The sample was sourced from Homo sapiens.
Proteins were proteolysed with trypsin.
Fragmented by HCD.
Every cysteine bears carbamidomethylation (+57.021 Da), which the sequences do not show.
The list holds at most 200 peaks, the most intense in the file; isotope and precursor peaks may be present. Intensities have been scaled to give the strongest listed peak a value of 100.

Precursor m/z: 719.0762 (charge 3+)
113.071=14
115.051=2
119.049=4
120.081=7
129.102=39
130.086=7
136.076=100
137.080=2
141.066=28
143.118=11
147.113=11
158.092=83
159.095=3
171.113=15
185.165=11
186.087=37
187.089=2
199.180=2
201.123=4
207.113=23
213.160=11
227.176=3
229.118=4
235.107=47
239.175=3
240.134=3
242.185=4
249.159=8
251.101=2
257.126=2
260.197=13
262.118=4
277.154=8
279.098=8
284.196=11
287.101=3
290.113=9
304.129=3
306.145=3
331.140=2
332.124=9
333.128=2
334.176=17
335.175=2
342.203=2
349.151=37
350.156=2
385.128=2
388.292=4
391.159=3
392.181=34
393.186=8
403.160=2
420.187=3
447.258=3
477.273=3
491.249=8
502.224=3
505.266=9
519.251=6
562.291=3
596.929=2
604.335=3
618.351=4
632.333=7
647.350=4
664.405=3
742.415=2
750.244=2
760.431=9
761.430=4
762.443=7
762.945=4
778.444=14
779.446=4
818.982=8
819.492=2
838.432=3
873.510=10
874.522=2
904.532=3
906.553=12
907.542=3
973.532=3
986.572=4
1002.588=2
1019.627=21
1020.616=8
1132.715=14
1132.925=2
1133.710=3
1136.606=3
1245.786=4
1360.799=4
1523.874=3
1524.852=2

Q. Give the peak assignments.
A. immonium Y at 136.076; a(2) at 158.092; internal AY at 235.107; y(1)-H2O at 129.102; b(3) at 349.151; b(2) at 186.087; internal LYD at 392.181; internal AY-CO at 207.113; y(8) at 1019.627; internal YAV at 334.176; internal AV at 171.113; y(6) at 778.444; y(9) at 1132.715; y(2) at 260.197; y(7) at 906.553; internal VL-CO at 185.165; y(1) at 147.113; internal AV-CO at 143.118; internal AVL at 284.196; internal VL at 213.160; y(6)-H2O at 760.431; internal LYDI at 505.266; b(3)-NH3 at 332.124; internal LY at 277.154; y(13) 2+ at 818.982; internal YD at 279.098; internal LY-CO at 249.159; internal LYD M+1 at 393.186; internal VLYD at 491.249; immonium F at 120.081; y(12) 2+ at 762.443; b(6) at 632.333; y(1)-NH3 at 130.086; b(5) at 519.251; y(2)-H2O at 242.185; internal DI at 229.118; y(11) at 1360.799; y(3) at 388.292; internal DI-CO at 201.123; internal NF at 262.118; y(6)-H2O M+1 at 761.430; y(10) at 1245.786; y(6) M+1 at 779.446; y(12) 2+ M+1 at 762.945; b(4) at 420.187; internal II at 227.176; y(9) M+1 at 1133.710; internal NFE at 391.159; y(5) at 664.405; y(12) at 1523.874; b(10) at 1136.606; internal AYA at 306.145; internal YAVL at 447.258; a(2) M+1 at 159.095; b(5)-NH3 at 502.224; b(3)-H2O at 331.140; b(4)-NH3 at 403.160; y(8)-NH3 at 1002.588; internal II-CO at 199.180; internal DII at 342.203; b(2) M+1 at 187.089; b(3)-NH3 M+1 at 333.128; immonium Y M+1 at 137.080; b(3) M+1 at 350.156; internal YD-CO at 251.101

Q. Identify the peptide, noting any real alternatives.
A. NAYAVLYDIILKNFEKLK (almost certain, 99%)

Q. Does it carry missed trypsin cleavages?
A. 2, after K12 and K16.

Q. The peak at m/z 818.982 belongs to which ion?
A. At m/z 818.982: y(13) 2+, corresponding to the last 13 residues (LYDIILKNFEKLK), charge 2+.

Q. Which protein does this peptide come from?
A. Proteasome activator complex subunit 1 (PSME1, Q06323), residues 221 to 238.